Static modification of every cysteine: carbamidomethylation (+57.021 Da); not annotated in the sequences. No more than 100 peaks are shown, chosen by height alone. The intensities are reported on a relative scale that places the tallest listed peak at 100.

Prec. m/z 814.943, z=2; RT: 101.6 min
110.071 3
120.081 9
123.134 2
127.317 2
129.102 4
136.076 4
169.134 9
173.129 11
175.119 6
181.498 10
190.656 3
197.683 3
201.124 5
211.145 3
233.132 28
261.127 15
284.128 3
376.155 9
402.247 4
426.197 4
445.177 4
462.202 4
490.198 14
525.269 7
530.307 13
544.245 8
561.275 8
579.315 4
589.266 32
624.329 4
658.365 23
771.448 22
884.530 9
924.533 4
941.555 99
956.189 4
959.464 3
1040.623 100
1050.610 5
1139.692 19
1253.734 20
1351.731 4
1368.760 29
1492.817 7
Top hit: M[Oxidation]IDNVVGLIQGALNR (0.99)
Modifications: oxidation on M1
Explained intensity: 81%
Bond coverage: 11 of 14
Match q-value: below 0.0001
Precursor neutral mass: 1627.871 Da
Order taken from the database: M1-I2, G11-A12, L13-N14
Annotated peaks:
ion	m/z
y1	175.119
a2	233.132
b2	261.127
b3	376.155
y3	402.247
b4-CH4SO	426.197
a4	462.202
b4	490.198
b5-CH4SO	525.269
y5	530.307
a5	561.275
b5	589.266
y6	658.365
y7	771.448
y8	884.530
y9-NH3	924.533
y9	941.555
y10	1040.623
y11	1139.692
y12	1253.734
y13-NH3	1351.731
y13	1368.760

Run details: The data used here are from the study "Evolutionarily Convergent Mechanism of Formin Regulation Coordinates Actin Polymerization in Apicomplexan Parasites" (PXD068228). The analysed material came from Toxoplasma gondii ME49. Recorded for this sample: strain: ME49; extract: in-gel tryptic digest. The digest was prepared with trypsin. The mass spectrometer used for acquisition was Orbitrap Eclipse.